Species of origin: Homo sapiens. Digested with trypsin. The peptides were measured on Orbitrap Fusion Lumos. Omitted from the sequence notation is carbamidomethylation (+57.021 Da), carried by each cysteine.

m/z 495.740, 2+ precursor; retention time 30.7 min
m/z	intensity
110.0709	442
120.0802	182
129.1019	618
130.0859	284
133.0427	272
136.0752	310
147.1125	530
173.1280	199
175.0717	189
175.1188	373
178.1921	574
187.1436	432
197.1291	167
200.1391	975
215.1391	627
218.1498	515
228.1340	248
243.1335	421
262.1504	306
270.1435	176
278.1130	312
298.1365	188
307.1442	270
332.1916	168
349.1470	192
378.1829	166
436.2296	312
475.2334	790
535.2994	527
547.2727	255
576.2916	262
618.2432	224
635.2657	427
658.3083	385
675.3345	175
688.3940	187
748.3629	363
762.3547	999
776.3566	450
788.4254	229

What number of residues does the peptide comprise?
8 residues.

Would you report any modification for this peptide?
No modifications to list.

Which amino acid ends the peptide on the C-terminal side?
K = lysine.

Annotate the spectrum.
{"y1-H2O": 129.10, "y1-NH3": 130.09, "imm C(cam)": 133.04, "y1": 147.11, "a2": 215.14, "b2": 243.13, "y2": 307.14, "y3": 378.18, "y4": 475.23, "y5-NH3": 618.24, "y5": 635.27, "y6": 748.36}

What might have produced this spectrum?
1) ELICPACK | very strong